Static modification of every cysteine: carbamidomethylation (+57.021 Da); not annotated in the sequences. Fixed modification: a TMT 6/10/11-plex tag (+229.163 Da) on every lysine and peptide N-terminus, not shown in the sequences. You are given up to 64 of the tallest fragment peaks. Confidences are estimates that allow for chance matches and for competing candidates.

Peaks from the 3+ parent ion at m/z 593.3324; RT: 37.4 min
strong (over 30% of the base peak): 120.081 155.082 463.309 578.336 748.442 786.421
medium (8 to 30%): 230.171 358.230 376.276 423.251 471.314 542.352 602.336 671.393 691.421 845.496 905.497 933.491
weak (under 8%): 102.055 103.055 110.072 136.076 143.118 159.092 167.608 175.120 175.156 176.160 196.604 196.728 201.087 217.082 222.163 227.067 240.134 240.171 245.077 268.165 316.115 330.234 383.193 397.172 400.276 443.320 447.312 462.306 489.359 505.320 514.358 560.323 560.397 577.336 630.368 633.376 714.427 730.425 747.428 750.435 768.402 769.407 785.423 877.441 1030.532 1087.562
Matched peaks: 102.06 Imm-E; 120.08 Imm-F; 155.08 PG internal; 201.09 AE internal; 217.08 ED-CO internal; 227.07 ED-H2O internal; 230.17 intact tag; 245.08 ED internal; 268.17 PGI internal; 316.12 AED internal; 330.23 a1; 358.23 b1; 376.28 y1; 383.19 PGID internal; 423.25 y6^2; 443.32 a2; 463.31 y2; 471.31 b2; 514.36 a3; 542.35 b3; 560.32 y3-H2O; 578.34 y3; 671.39 b4; 691.42 y4; 730.43 y5-H2O; 748.44 y5; 786.42 b5; 845.50 y6; 905.50 a6; 933.49 b6; 1087.56 b8
Assignment: QIAEDFPGIDSK, confident, 99%
Formula: C74[13C]8H130N16[15N]2O25
Theoretical neutral mass: 1776.9664 Da
Explained intensity: 86%
Cleavages seen: 11 of 11
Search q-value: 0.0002
Source protein: Stromelysin-1 (MMP3, P08254)
Residues: 425-436
Taxon: Homo sapiens
Precursor neutral mass: 1776.975 Da
Residues the ladder does not order: none

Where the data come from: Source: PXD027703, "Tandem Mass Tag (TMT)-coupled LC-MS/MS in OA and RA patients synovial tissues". The sample was taken from Homo sapiens. The sample: run type: fraction series; material: synovial tissue; mixed groups: rheumatoid arthritis pools and osteoarthritis pools; extract: high pH reversed-phase peptide fraction. The digestion used trypsin. MS/MS on Q Exactive, fragmentation by HCD.